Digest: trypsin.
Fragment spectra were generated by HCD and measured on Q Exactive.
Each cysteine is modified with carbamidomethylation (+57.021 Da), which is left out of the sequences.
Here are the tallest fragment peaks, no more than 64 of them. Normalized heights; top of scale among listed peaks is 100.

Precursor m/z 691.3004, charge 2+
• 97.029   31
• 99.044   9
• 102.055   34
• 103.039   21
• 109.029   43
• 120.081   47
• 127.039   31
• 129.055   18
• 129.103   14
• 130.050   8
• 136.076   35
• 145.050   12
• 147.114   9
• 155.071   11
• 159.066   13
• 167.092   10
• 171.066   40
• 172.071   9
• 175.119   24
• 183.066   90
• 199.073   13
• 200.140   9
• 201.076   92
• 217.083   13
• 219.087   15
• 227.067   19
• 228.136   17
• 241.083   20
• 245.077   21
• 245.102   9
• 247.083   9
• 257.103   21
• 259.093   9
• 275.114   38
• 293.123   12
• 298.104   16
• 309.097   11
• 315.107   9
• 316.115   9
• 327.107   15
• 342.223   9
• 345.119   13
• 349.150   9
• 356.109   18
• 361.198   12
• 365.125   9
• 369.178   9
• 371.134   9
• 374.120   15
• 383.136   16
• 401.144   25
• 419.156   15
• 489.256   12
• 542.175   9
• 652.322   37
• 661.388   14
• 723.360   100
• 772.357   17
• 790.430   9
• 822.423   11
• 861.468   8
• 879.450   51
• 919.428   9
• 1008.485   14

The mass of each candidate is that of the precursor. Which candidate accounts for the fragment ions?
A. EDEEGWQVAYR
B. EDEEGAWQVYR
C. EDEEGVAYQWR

Choose C, EDEEGVAYQWR.

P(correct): 90%
Matched peaks: y1 175.119, y2 361.198, y3 489.256, y4 652.322, y5 723.360, y6 822.423, y7 879.450, y8 1008.485, b2 245.077, b3 374.120, b2-18 227.067, b3-18 356.109, b5-18 542.175, a1 102.055, a2 217.083, int. GVA 228.136, int. EEG-18 298.104, int. EEG 316.115, immonium Y 136.076